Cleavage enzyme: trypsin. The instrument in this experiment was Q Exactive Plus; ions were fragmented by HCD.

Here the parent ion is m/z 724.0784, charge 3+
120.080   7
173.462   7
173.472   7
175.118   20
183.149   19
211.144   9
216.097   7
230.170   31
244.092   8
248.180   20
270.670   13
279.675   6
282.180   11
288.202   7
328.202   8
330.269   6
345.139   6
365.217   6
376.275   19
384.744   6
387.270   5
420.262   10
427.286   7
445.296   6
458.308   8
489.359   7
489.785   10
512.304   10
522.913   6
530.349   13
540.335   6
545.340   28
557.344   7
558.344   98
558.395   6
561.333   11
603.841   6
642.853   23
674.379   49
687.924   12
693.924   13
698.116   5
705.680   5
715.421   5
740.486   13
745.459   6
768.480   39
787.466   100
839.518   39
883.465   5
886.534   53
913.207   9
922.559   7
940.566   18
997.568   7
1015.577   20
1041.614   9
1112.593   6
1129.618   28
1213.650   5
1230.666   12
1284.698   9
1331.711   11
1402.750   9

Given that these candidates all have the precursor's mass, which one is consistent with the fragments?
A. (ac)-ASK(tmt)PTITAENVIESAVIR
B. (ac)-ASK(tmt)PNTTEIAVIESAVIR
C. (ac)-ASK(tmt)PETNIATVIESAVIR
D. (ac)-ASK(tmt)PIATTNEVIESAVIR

Candidate D: (ac)-ASK(tmt)PIATTNEVIESAVIR. Count of matched b and y ions: 15 for A, 14 for B, 14 for C and 24 for D.

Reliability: high, 99%
Fragment matches: 175.118 -> y1, 183.149 -> internal PI-28, 211.144 -> internal PI, 216.097 -> internal TN, 230.170 -> tag ion, 244.092 -> internal NE, 270.670 -> b3-18^2, 279.675 -> b3^2, 282.180 -> internal PIA, 288.202 -> y2, 328.202 -> b4^2, 345.139 -> internal TNE, 384.744 -> b5^2, 387.270 -> y3, 420.262 -> b6^2, 427.286 -> internal SK(tmt)-18, 445.296 -> internal SK(tmt), 458.308 -> y4, 512.304 -> b8-18^2, 530.349 -> a3, 540.335 -> b3-18, 545.340 -> y5, 558.344 -> b3, 642.853 -> b10^2, 674.379 -> y6, 740.486 -> a5, 768.480 -> b5, 787.466 -> y7, 839.518 -> b6, 886.534 -> y8, 922.559 -> b7-18, 940.566 -> b7, 997.568 -> y9-18, 1015.577 -> y9, 1041.614 -> b8, 1112.593 -> y10-17, 1129.618 -> y10, 1213.650 -> y11-17, 1230.666 -> y11, 1284.698 -> b10, 1331.711 -> y12, 1402.750 -> y13